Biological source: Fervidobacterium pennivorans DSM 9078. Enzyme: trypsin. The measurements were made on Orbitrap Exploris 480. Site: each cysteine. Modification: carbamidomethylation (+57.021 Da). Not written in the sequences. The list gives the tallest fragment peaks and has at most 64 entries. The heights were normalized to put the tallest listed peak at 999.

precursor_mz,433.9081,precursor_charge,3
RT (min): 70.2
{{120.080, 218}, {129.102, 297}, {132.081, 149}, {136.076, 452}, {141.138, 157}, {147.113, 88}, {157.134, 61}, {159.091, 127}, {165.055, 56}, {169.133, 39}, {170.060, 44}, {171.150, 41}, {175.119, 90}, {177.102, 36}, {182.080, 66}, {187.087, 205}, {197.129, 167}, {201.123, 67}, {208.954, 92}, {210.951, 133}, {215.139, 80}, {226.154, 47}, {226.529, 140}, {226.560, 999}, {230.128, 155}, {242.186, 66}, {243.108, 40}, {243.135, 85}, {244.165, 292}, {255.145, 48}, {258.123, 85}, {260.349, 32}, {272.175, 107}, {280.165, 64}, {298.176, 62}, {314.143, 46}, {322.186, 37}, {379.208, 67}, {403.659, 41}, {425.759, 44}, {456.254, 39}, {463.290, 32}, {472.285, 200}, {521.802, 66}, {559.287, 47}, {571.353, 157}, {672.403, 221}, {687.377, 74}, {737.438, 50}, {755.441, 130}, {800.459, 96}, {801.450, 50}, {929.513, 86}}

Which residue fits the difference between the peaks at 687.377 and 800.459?
For a gap of 113.082, the match is leucine or isoleucine (L/I), with residue mass 113.084.

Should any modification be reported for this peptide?
No, none.

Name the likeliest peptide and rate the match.
AWIELKWEPK, 99%

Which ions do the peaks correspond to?
- 129.102: y1-H2O
- 244.165: y2
- 230.128: a2
- 159.091: W immonium
- 800.459: y6
- 147.113: y1
- 929.513: y7
- 258.123: b2
- 687.377: y5
- 521.802: y8++
- 226.154: y2-H2O
- 559.287: y4
- 456.254: y7-H2O++